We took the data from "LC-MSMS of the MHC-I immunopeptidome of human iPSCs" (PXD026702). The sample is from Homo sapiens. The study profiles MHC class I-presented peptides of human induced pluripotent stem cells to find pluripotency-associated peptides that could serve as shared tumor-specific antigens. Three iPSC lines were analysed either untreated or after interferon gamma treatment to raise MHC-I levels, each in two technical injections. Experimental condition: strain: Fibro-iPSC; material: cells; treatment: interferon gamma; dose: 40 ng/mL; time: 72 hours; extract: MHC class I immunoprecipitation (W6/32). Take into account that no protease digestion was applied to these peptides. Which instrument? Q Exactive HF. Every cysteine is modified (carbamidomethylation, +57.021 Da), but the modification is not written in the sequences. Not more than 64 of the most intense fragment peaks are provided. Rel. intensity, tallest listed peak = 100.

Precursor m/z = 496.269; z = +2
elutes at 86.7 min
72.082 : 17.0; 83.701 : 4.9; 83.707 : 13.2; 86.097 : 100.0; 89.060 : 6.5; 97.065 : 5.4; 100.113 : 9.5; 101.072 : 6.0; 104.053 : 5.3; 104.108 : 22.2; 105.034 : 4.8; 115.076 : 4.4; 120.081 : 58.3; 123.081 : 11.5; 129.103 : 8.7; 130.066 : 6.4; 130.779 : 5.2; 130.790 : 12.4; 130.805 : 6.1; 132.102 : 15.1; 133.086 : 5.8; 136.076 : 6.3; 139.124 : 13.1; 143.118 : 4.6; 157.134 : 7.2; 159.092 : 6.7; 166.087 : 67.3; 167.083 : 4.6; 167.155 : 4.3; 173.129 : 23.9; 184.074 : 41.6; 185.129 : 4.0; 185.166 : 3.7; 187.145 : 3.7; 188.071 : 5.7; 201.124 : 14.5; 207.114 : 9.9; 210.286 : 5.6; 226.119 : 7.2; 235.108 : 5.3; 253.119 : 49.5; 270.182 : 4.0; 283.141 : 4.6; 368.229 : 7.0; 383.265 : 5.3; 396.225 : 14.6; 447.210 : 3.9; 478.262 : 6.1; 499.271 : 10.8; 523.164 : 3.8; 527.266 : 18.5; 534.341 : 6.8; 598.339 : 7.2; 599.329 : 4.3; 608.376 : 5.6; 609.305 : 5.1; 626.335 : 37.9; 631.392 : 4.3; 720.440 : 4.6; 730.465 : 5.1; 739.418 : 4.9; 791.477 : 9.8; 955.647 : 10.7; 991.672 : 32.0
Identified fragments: 166.087 [y1]; 253.119 [y2]; 527.266 [b5]; 626.335 [b6]; 739.418 [b7]; 235.108 [y2-H2O]; 609.305 [b6-NH3]; 499.271 [a5]; 598.339 [a6]; 173.129 [IS-CO internal]; 201.124 [IS internal]; 226.119 [PQ internal]; 270.182 [GLV internal]; 283.141 [PQG internal]; 383.265 [GLVI internal]; 396.225 [PQGL internal]; 608.376 [PQGLVI internal]; 72.082 [V immonium]; 86.097 [L/I immonium]; 101.072 [Q immonium]; 104.053 [M immonium]; 120.081 [F immonium]
Proposed sequence: MPQGLVISF
Match probability: 98%
Mods: none
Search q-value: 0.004
Protein match: Mitotic checkpoint serine/threonine-protein kinase BUB1 (BUB1, O43683)
Position in protein: 889-897
Observed mass: 990.523 Da